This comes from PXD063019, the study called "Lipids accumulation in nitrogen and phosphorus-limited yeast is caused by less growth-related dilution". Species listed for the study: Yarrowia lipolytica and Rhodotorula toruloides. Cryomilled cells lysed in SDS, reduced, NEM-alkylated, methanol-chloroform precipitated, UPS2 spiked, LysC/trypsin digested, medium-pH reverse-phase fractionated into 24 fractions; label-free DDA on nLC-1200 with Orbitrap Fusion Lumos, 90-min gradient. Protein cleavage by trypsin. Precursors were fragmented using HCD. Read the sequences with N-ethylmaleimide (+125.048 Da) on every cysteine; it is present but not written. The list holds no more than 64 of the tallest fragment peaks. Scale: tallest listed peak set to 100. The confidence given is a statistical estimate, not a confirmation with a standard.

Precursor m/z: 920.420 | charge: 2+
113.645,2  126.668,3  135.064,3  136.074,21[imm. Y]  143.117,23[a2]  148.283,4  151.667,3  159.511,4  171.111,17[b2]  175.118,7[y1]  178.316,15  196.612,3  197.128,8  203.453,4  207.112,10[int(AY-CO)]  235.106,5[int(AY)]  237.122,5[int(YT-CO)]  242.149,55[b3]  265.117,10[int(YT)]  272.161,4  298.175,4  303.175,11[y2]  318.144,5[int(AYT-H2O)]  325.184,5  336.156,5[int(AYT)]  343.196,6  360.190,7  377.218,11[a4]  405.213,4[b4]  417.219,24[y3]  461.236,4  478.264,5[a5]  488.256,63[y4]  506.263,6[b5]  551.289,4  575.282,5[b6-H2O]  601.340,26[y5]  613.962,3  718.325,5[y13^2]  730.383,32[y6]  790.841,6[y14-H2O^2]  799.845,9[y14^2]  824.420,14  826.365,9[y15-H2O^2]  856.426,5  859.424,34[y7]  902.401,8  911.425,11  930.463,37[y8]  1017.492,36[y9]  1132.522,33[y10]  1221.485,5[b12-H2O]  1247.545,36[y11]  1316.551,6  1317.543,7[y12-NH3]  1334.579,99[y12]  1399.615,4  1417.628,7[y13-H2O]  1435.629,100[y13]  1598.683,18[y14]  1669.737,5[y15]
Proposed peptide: GLAYTSDDSAEEIANQR, near certain, 99%
Modifications: none | Share of listed intensity explained: 86% | Bond coverage: 15 of 16 | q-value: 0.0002 | Measured neutral mass: 1838.825 Da